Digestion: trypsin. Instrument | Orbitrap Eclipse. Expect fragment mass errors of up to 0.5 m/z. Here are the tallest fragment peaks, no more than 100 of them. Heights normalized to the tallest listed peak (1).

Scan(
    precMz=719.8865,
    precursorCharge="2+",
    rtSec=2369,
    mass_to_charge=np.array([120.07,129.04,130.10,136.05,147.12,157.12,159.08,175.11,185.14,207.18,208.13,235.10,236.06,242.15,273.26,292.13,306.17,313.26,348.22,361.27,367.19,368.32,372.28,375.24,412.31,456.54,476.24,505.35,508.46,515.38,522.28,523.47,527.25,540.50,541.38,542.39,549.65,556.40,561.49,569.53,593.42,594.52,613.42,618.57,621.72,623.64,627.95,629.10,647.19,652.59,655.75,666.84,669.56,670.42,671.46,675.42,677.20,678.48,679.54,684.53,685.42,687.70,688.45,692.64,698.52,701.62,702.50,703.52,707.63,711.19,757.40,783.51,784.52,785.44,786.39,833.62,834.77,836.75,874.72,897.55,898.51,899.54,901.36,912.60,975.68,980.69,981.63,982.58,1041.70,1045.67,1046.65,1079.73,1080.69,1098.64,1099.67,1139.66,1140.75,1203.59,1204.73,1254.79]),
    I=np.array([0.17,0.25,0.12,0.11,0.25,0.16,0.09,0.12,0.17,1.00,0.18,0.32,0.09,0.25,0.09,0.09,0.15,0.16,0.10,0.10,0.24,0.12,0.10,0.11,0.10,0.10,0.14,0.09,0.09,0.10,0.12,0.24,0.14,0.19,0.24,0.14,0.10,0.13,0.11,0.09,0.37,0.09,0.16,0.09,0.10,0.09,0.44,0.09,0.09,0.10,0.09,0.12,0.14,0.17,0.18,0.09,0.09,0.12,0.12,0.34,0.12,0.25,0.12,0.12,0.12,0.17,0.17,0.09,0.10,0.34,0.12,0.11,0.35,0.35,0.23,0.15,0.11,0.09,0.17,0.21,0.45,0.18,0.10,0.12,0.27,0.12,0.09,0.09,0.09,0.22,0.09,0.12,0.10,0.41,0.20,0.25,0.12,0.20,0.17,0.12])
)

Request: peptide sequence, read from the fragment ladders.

Precursor m/z = 719.8865, charge = 2+, neutral mass = 1437.758 Da.

y series, read from the C-terminus, starting from water plus a proton (19.018):
y1 175.11: +156.09 = R
y3 375.24: +200.13 = a gap consistent with A + E, or L/I + S, or T + V
y4 476.24: +101.00 = T
y5 613.42: +137.18 = H
y6 684.53: +71.11 = A
y7 783.51: +98.98 = V
y8 912.60: +129.09 = E
y9 1041.70: +129.10 = E
y10 1098.64: +56.94 = G
y? 1254.79: +156.15 = a gap consistent with R, or G + V
Difference between MH+ and the last y ion: 183.98 = a gap consistent with A + L/I, or P + S

b ions in order from the N-terminus, measured from a proton (1.007):
b2 185.14: +184.13 = a gap consistent with A + L/I, or P + S
b3 242.15: +57.01 = G
b? 527.25: +285.10 = a gap consistent with E + R, or V + W

Across the two ladders, b 242.15 to the complement of y 1098.64: 98.98 = V

Combined: <184.13>GVGEEVAHT<200.13>R. These steps give only the mass of each gap.

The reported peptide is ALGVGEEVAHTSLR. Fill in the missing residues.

The gap of 184.13 is AL, calculated 184.121.
The gap of 200.13 is SL, calculated 200.116.
Calculated mass 1437.758 Da; observed 1437.758 Da.

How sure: 99%
Peak labels: 175.11 -> y1 | 375.24 -> y3 | 476.24 -> y4 | 613.42 -> y5 | 684.53 -> y6 | 783.51 -> y7 | 912.60 -> y8 | 1041.70 -> y9 | 1098.64 -> y10 | 1254.79 -> y12 | 627.95 -> y12 2+ | 185.14 -> b2 | 242.15 -> b3 | 527.25 -> b6 | 313.26 -> a4 | 157.12 -> a2 or y1-H2O | 711.19 -> precursor-H2O 2+ | 685.42 -> y6 iso1 | 1099.67 -> y10 iso1